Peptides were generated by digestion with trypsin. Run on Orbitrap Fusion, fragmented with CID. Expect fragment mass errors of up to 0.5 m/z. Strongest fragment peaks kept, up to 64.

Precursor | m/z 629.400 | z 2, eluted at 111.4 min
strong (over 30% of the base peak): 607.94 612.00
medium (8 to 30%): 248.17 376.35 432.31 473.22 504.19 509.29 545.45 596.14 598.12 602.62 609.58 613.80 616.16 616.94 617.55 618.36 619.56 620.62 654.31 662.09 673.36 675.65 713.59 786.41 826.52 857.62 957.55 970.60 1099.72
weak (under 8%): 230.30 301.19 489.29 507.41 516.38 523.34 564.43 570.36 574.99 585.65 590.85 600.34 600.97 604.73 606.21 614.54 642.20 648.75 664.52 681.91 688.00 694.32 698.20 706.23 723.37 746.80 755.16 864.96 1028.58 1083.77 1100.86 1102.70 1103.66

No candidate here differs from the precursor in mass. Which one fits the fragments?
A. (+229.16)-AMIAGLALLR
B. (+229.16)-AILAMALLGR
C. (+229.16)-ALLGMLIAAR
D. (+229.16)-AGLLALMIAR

A. Match counts for b and y ions: 14 for A, 4 for B, 3 for C and 3 for D.

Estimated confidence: 99%
Marked peaks:
b1+ 301.19
b2+ 432.31
b3+ 545.45
b4+ 616.16
precursor-H2O++ 620.62
b5+ 673.36
y7+ 713.59
b6+ 786.41
y8+ 826.52
b7+ 857.62
y9+ 957.55
b8+ 970.60
b9+ 1083.77